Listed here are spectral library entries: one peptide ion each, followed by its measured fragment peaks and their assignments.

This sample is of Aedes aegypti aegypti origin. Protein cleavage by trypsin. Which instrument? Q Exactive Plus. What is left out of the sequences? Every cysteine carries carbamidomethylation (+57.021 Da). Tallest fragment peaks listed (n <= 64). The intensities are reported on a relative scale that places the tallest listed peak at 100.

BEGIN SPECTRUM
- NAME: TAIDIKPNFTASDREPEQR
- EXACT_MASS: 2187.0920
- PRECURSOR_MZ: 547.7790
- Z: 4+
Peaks
[101.071]=8 immonium Q
[110.072]=12
[120.081]=5 immonium F
[129.102]=65
[130.086]=1
[136.076]=3
[145.097]=57 a2
[157.133]=7 int(AI-CO)
[173.092]=26 b2
[173.106]=1
[175.119]=5 y1
[185.128]=2 int(AI)
[201.123]=9 int(ID-CO)
[212.102]=3 int(PN)
[229.118]=8 int(ID)
[242.185]=5 int(IK)
[300.154]=4 int(AID)
[303.177]=17 y2
[407.711]=4 y6++
[508.743]=3 y8++
[516.245]=4 y13+++
[529.273]=6 y4
[544.256]=4 y9++
[553.604]=2
[558.944]=10 y14+++
[594.783]=6 y10++
[596.640]=3 y15+++
[634.978]=6 y16+++
[658.315]=1 y5
[668.317]=4 y11++
[672.675]=6 y17+++
[696.687]=1
[725.337]=7 y12++
[764.857]=3 y13-H2O++
[765.358]=4 y13-NH3++
[773.864]=100 y13++
[814.412]=3 y6
[830.402]=1
[837.912]=12 y14++
[894.450]=2 y15++
[894.957]=3 y15++ isotope
[951.970]=3 y16++
[952.465]=4 y16++ isotope
[999.439]=1 y8-NH3
[1018.459]=1
[1244.552]=4
END SPECTRUM
P(correct): 0.99

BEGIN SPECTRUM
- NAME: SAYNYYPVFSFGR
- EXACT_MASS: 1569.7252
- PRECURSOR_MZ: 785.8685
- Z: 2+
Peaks
[102.055]=4
[110.072]=28
[115.087]=3
[120.081]=24 immonium F
[126.055]=5
[129.102]=13
[130.087]=4
[131.081]=6 a2
[136.076]=74 immonium Y
[141.102]=6
[147.113]=6
[159.076]=7 b2
[159.090]=2
[167.081]=4
[169.097]=6
[169.133]=4 int(PV-CO)
[175.119]=15 y1
[183.150]=3
[185.165]=4
[187.144]=5
[195.113]=4
[197.129]=4 int(PV)
[200.140]=4
[201.124]=6
[209.103]=5
[215.139]=4
[226.118]=4
[228.135]=3
[230.077]=14
[232.140]=7 y2
[233.091]=5
[235.120]=3
[249.123]=4
[250.118]=8 int(YN-CO)
[266.150]=4
[277.118]=9
[278.113]=26 int(YN)
[288.203]=7
[304.129]=4 b3-H2O
[322.140]=7 b3
[329.146]=8
[379.205]=5 y3
[391.162]=5
[396.154]=6
[418.172]=5 b4-H2O
[419.157]=5 b4-NH3
[436.184]=5 b4
[441.175]=10 int(YNY)
[466.242]=6 y4
[554.221]=8
[559.220]=4
[571.252]=4 a5
[582.219]=5 b5-NH3
[599.244]=9 b5
[613.312]=11 y5
[792.402]=4 y7-NH3
[800.455]=4
[809.429]=100 y7
[915.487]=6
[972.492]=44 y8
[1128.608]=7
[1135.556]=18 y9
[1241.671]=3
[1249.597]=14 y10
END SPECTRUM
P(correct): 0.99

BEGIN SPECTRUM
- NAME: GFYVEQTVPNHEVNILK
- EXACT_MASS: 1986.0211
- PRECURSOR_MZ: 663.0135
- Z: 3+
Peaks
[101.072]=2 immonium Q
[110.071]=2 immonium H
[119.050]=2
[120.081]=25 immonium F
[129.102]=7 y1-H2O
[130.086]=5 y1-NH3
[136.076]=100 immonium Y
[147.112]=9 y1
[173.128]=3 int(TV-CO)
[177.102]=42 a2
[201.124]=4 int(TV)
[205.097]=14 b2
[212.102]=5 int(PN)
[229.116]=5 int(VE)
[230.114]=3 int(QT)
[235.144]=23 int(YV-CO)
[240.096]=6 int(EQ-H2O)
[258.108]=6 int(EQ)
[260.196]=8 y2
[263.139]=8 int(YV)
[311.170]=1 int(VPN)
[323.136]=10
[341.145]=14 int(EQT-H2O)
[357.176]=4 int(VEQ)
[359.154]=5 int(EQT)
[368.159]=20 b3
[392.183]=1 int(YVE)
[394.207]=3
[422.204]=3
[439.232]=1
[440.213]=9
[458.221]=4 int(VEQT)
[478.205]=3 int(PNHE)
[487.323]=3 y4
[488.763]=1
[523.785]=3 y9-NH3++
[532.298]=20 y9++
[539.279]=4
[577.271]=4 int(PNHEV)
[581.830]=3 y10++
[586.392]=3 y5
[603.273]=2
[632.352]=2 y11++
[687.378]=4 y12-H2O++
[687.875]=10 y12-NH3++
[691.315]=8 int(PNHEVN)
[715.437]=4 y6
[743.397]=3
[751.907]=4 y13-H2O++
[752.400]=6 y13-NH3++
[760.905]=8 y13++
[804.399]=9
[810.447]=5 y14++
[810.937]=4
[852.486]=4 y7
[892.473]=2
[917.486]=5
[966.529]=2 y8
[1046.569]=5 y9-NH3
[1063.585]=52 y9
[1162.643]=4 y10
[1163.662]=2
[1263.699]=4 y11
[1374.715]=2
END SPECTRUM
P(correct): 0.99